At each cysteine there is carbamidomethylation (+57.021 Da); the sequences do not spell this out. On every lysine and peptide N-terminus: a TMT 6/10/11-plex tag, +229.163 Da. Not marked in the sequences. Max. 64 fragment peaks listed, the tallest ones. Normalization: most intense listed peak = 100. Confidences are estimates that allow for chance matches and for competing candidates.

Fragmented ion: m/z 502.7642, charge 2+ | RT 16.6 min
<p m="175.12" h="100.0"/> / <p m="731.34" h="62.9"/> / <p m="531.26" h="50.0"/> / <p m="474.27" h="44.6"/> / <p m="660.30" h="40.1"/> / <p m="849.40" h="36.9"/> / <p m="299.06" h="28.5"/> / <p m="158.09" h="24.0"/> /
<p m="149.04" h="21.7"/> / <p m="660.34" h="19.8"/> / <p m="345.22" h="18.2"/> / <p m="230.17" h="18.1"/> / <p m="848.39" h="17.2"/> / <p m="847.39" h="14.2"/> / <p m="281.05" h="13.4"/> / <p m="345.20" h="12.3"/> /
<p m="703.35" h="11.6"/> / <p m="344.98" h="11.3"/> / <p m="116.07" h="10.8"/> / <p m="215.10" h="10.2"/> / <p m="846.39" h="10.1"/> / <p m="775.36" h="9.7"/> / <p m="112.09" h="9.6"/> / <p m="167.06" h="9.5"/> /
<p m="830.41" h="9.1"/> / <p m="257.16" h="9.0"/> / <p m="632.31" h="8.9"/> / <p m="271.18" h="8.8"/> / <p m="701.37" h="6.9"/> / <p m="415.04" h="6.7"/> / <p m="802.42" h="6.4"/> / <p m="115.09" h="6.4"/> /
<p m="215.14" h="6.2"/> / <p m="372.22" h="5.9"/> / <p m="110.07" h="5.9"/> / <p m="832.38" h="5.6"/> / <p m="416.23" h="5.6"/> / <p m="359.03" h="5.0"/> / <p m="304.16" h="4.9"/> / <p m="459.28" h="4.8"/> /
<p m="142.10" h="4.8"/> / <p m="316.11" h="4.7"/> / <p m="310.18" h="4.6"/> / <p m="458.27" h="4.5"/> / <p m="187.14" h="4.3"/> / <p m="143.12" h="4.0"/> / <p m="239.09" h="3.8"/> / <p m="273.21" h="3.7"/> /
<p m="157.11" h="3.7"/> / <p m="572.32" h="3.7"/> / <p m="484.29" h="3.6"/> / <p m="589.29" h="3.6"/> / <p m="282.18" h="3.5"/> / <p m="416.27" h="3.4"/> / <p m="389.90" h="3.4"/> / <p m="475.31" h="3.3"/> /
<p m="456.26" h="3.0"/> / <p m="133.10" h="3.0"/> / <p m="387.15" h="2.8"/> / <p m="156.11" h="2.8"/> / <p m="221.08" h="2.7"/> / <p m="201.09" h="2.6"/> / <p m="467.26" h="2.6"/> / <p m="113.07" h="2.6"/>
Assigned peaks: 175.12 y1+ +R, 345.22 y3+ +AV, 474.27 y4+ +E, 589.29 y5+ +D, 660.34 y6+ +A, 345.20 b1+ +D, 416.23 b2+ +A, 531.26 b3+ +D, 660.30 b4+ +E, 731.34 b5+ +A, 830.41 b6+ +V, 157.11 y1-H2O+, 158.09 y1-NH3+, 257.16 y2-NH3+, 456.26 y4-H2O+, 632.31 a4+, 703.35 a5+, 802.42 a6+, 201.09 int EA, 316.11 int ADE, 387.15 int ADEA, 112.09 imm. R-NH3, 230.17 intact tag
Top candidate: DADEAVR [confident, 99%]
Mods: only the fixed ones
Molecular formula: C38[13C]4H70N11[15N]O16
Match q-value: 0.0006
Measured neutral mass: 1003.514 Da

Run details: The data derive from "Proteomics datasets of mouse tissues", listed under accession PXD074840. Sample organism: Mus musculus. Conditions of this sample: strain: C57BL/6N; sex: male and female mixed in TMT set. Proteolysis was carried out with trypsin. MS instrument: Orbitrap Exploris 240 | fragmentation: HCD.